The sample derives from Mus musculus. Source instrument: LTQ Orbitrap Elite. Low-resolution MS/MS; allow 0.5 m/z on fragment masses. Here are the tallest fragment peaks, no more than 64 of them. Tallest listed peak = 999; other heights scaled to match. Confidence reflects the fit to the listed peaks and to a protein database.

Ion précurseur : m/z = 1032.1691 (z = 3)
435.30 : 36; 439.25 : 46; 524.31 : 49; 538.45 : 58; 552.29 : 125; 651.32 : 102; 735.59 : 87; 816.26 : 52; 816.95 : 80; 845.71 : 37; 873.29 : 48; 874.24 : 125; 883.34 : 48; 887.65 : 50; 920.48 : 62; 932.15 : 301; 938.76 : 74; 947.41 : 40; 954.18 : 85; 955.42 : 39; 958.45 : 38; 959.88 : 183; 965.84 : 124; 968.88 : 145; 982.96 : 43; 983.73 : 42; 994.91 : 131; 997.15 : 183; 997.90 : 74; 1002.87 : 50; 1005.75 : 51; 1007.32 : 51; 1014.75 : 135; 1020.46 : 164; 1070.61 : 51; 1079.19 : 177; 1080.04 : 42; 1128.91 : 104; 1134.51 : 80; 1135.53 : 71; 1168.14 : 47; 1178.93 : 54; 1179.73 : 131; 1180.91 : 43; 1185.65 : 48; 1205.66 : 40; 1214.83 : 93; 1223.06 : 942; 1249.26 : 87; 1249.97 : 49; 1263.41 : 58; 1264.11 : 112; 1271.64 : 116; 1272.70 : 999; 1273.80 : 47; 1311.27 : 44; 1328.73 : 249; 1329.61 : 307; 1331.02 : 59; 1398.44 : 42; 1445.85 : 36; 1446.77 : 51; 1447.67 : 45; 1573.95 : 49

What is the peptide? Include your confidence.
ISTHLVSTVYTQDQHLHNFFQYC(+57.02)QK, secure, 99%

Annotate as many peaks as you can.
  932.15 y22^3
  1328.73 y21^2
  1079.19 y16^2
  1020.46 y7
  994.91 y24^3
  552.29 b5
  965.84 y23^3
  1271.64 y9
  1128.91 y17^2
  651.32 b6
  1249.26 b21^2
  1134.51 y8
  1135.53 y8 M+1
  920.48 b9-H2O
  1573.95 b14
  524.31 a5
  873.29 y6
  439.25 b4
  1445.85 b13
  435.30 y3